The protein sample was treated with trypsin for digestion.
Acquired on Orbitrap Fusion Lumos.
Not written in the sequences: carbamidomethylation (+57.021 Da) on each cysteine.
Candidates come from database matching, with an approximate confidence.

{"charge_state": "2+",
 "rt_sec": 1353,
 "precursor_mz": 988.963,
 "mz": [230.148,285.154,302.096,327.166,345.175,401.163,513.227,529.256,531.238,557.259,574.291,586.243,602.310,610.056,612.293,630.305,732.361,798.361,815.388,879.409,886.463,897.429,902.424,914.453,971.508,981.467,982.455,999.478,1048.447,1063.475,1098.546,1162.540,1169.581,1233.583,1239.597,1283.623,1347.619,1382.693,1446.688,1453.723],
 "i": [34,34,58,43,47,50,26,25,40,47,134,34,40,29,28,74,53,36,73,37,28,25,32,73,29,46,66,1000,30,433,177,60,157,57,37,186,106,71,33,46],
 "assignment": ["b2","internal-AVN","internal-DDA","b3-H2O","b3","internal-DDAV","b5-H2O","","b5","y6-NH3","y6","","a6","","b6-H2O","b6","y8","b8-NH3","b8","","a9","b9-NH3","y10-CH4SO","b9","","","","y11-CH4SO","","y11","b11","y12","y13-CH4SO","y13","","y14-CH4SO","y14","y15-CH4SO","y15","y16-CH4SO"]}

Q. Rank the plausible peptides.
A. TKDDAVNAVPSM(+15.99)GTPTGGSR (98%)

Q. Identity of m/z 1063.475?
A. Assignment for m/z 1063.475: y11, i.e. the last 11 residues (PSMGTPTGGSR), charge 1+.

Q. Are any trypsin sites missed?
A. Count: 1. Location: after K2.